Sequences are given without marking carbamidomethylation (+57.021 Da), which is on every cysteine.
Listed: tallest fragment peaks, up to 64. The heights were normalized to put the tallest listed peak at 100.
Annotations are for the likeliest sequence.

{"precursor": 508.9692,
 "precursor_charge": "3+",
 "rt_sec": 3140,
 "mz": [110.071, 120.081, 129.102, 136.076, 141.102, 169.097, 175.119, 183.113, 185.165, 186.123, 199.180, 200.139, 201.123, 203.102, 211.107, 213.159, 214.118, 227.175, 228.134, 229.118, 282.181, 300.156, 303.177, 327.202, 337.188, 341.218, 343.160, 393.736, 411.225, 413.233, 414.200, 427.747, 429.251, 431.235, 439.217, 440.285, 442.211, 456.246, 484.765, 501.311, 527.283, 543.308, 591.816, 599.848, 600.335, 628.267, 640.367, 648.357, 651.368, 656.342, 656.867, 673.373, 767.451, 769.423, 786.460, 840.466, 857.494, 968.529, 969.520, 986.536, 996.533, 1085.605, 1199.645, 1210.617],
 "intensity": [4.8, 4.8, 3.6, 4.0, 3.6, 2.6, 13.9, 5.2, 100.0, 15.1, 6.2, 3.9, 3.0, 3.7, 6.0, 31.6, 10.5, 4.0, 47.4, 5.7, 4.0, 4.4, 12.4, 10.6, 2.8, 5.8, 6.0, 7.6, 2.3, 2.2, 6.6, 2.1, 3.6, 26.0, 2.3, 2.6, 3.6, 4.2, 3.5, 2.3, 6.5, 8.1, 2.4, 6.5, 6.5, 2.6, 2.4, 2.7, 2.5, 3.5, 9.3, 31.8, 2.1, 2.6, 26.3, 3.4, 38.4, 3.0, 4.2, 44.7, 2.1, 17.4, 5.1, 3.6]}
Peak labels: y1 +R (175.119), y2 +Q (303.177), y3 +Q (431.235), y4 +K[GG] (673.373), y4(2+) (337.188), y5 +L (786.460), y5(2+) (393.736), y6 +A (857.494), y6(2+) (429.251), y7 +E (986.536), y8 +V (1085.605), y8(2+) (543.308), y9 +N (1199.645), y9(2+) (600.335), y10(2+) +L (656.867), b2 +VI (213.159), b4 +LN (440.285), y4-17 (656.342), y5-17 (769.423), y6-17 (840.466), y7-18 (968.529), y7-17 (969.520), y7-18(2+) (484.765), y9-17(2+) (591.816), y10-17(2+) (648.357), b6-17 (651.368), a2 (185.165), internal NV-28 (186.123), internal IL-28 (199.180), internal LN-28 (200.139), internal VE-28 (201.123), internal VE-18 (211.107), internal NV (214.118), internal IL (227.175), internal LN (228.134), internal VE (229.118), internal VEA (300.156), internal LNV (327.202), internal ILN (341.218), internal NVE (343.160), internal NVEA (414.200), internal LNVE (456.246)
ID: VILNVEALK[GG]QQR - 0.99
PTMs: a diglycine remnant of ubiquitin on K9
Calculated mass: 1523.8784 Da
Precursor error: +4.8 ppm
Matched intensity: 88%
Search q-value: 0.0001
Protein: DENN domain-containing protein 10 (Dennd10, Q9D8N2)
Location: 325-336
Residues the ladder does not order: V1-I2

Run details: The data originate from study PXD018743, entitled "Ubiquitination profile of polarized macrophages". The material is from Mus musculus. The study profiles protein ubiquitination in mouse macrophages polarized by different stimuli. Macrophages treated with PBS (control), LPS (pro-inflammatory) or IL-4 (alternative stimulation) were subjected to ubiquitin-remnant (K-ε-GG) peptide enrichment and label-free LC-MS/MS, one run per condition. Sample conditions: material: macrophages; treatment: vehicle (PBS); extract: K-ε-GG ubiquitin remnant peptide enrichment. Digestion: trypsin. MS/MS on Q Exactive, fragmentation by HCD.